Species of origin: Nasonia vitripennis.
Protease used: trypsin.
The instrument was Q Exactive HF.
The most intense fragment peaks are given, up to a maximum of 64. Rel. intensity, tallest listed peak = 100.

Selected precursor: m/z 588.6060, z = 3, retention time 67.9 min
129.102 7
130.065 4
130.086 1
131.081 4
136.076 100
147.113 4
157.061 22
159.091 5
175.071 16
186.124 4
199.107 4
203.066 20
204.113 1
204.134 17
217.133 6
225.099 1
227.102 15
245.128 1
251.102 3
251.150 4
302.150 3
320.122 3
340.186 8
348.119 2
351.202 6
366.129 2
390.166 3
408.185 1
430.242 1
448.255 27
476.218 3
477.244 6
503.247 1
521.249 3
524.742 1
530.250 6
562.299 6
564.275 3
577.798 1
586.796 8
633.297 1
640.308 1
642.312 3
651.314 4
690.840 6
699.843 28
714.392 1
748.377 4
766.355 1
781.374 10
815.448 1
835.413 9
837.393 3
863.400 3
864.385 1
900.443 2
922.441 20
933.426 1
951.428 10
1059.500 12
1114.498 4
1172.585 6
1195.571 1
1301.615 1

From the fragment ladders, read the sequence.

The neutral mass of the precursor (m/z 588.6060, 3+) is 1762.796 Da.

y series, C-terminal end first, starting from the mass of water plus a proton (19.018):
y1 147.113: +128.095 = K
y2 204.134: +57.021 = G
y3 351.202: +147.068 = F
y4 448.255: +97.053 = P
y5 562.299: +114.044 = N
y6 748.377: +186.078 = W
y7 835.413: +87.036 = S
y8 922.441: +87.028 = S
y9 1059.500: +137.059 = H
y10 1172.585: +113.085 = L/I
y11 1301.615: +129.030 = E
Gap from the last y ion to MH+: 462.19 = a stretch of undetermined residues

Reading the b ions from the N-terminus, with a proton (1.007) as the start:
b2 203.066: +202.059 = a gap that fits A + M, or D + S (order open)
b3 366.129: +163.063 = Y

b 366.129 plus y 1301.615 differs from the neutral mass plus two protons by 97.07 = P

Partial sequence: [gap 202.059]YPELHSSWNPFGK. Any L could be I.

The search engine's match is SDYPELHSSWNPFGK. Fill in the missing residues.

Gap 202.059 -> SD (202.059)
Its calculated mass is 1762.795 Da, and the precursor gives 1762.796.

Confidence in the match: 99%
Fragment matches:
y1: 147.113
y2: 204.134
y3: 351.202
y4: 448.255
y5: 562.299
y6: 748.377
y7: 835.413
y8: 922.441
y9: 1059.500
y9^2: 530.250
y10: 1172.585
y10^2: 586.796
y11: 1301.615
y11^2: 651.314
y12^2: 699.843
y13^2: 781.374
b2: 203.066
b3: 366.129
y1-H2O: 129.102
y1-NH3: 130.086
y2-H2O: 186.124
y4-H2O: 430.242
y9-H2O^2: 521.249
y11-H2O^2: 642.312
y12-H2O^2: 690.840
b3-H2O: 348.119
a2: 175.071
PE-CO internal: 199.107
PF-CO internal: 217.133
HS internal: 225.099
PE internal: 227.102
PF internal: 245.128
LH internal: 251.150
PFG internal: 302.150
PEL internal: 340.186
YPE internal: 390.166
PELH internal: 477.244
YPEL internal: 503.247
PELHS internal: 564.275
immonium Y: 136.076
immonium W: 159.091